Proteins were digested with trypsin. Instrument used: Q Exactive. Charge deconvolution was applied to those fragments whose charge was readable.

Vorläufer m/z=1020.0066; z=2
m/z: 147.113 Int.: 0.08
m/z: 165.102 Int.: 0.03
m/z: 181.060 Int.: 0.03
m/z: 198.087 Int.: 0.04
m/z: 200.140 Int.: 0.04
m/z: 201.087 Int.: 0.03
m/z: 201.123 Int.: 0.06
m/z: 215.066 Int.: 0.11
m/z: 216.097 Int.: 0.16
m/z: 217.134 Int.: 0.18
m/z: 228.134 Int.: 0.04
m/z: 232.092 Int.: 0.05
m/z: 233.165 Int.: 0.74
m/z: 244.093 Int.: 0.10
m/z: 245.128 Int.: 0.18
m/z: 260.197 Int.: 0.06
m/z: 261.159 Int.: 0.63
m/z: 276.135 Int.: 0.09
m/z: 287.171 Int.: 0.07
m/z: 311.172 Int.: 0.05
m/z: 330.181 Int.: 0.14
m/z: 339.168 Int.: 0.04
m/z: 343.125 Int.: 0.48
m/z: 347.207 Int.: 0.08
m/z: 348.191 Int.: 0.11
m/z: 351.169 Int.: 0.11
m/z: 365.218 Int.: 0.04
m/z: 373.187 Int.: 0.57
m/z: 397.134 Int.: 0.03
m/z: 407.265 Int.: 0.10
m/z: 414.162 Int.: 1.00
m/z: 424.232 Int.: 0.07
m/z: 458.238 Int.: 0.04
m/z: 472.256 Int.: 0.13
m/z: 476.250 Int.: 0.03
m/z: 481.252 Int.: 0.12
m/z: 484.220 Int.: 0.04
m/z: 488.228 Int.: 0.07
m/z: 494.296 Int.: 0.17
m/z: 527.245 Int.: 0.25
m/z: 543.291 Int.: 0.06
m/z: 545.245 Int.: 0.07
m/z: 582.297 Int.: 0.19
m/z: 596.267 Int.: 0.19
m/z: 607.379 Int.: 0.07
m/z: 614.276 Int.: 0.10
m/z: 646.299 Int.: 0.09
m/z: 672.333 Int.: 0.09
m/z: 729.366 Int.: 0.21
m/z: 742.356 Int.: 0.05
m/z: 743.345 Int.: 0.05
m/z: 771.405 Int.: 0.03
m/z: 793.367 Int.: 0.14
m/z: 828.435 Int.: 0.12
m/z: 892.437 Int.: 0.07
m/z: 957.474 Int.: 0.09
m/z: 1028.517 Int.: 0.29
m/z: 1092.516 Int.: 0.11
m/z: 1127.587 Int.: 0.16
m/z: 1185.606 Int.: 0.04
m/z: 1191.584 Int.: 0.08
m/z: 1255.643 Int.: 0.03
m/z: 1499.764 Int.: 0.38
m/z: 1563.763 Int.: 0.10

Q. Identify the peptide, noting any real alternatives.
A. FLSQPFQVAEVFTGHM[Oxidation]GK (confident, 99%)

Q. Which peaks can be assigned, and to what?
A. a2 (233.165), b2 (261.159), QPF internal (373.187), y14-CH4SO (1499.764), y10-CH4SO (1028.517), y7-CH4SO (729.366), y6-CH4SO (582.297), y11-CH4SO (1127.587), b3-H2O (330.181), y7 (793.367), PFQV internal (472.256), y8-CH4SO (828.435), y5-CH4SO (481.252), y3 (351.169), y10 (1092.516), b3 (348.191), y14 (1563.763), PFQVAE internal (672.333), y6 (646.299), y9-CH4SO (957.474), y1 (147.113), y11 (1191.584), y5 (545.245), y8 (892.437), y4-CH4SO (424.232), y4 (488.228), y3-CH4SO (287.171), PFQVA internal (543.291), b4-H2O (458.238), b4 (476.250), y12-CH4SO (1255.643)

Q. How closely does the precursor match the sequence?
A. Calculated m/z: 1020.0064; error: +0.2 ppm.

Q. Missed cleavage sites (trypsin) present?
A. Missed cleavages: none.

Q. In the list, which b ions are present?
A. b2, b3 and b4.

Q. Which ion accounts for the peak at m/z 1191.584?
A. m/z 1191.584 is identified as y11, representing the last 11 residues (VAEVFTGHMGK), charge 1+.